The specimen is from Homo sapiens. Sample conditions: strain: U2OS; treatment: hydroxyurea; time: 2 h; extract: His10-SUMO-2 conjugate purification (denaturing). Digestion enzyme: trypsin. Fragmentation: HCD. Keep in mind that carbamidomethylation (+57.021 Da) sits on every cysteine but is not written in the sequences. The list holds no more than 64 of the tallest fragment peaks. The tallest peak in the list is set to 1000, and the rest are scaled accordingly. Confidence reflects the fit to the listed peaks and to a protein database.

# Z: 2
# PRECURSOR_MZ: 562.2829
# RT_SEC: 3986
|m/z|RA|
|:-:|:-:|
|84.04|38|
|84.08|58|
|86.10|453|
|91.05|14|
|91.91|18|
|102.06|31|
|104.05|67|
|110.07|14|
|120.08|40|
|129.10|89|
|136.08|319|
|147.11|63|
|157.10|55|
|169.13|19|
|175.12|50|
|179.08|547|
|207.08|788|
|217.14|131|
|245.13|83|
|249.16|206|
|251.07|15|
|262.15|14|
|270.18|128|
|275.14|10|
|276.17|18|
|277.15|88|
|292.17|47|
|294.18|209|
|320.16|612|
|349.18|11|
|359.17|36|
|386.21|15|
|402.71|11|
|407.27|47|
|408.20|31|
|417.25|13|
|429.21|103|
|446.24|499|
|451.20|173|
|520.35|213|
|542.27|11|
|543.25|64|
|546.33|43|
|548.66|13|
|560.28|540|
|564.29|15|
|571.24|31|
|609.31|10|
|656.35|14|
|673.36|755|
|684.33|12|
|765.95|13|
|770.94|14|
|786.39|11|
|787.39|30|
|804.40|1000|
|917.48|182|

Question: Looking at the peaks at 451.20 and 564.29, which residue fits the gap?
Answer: The separation is 113.09, consistent with leucine or isoleucine (L/I) at residue mass 113.08.

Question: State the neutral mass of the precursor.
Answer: It is 1122.551 Da, since (m/z − 1.00728) × 2 gives that value.

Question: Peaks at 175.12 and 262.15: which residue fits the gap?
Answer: Spacing 87.03 -> serine (S), residue mass 87.03.

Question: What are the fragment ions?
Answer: y1 +R 175.12 | y2 +S 262.15 | y3 +S 349.18 | y4 +P 446.24 | y5 +N 560.28 | y6 +L 673.36 | y7 +M 804.40 | y7^2+ 402.71 | y8 +I 917.48 | b1 +[Carbamyl]-Y 207.08 | b2 +I 320.16 | b3 +M 451.20 | b4 +L 564.29 | y4-NH3 429.21 | y5-H2O 542.27 | y5-NH3 543.25 | y7-H2O 786.39 | a1 179.08 | a2 292.17 | int IM-CO 217.14 | int IM 245.13 | int MLN 359.17 | immonium L/I 86.10 | immonium M 104.05 | immonium Y 136.08

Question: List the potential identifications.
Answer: [Carbamyl]-YIMLNPSSR [confident, 99%]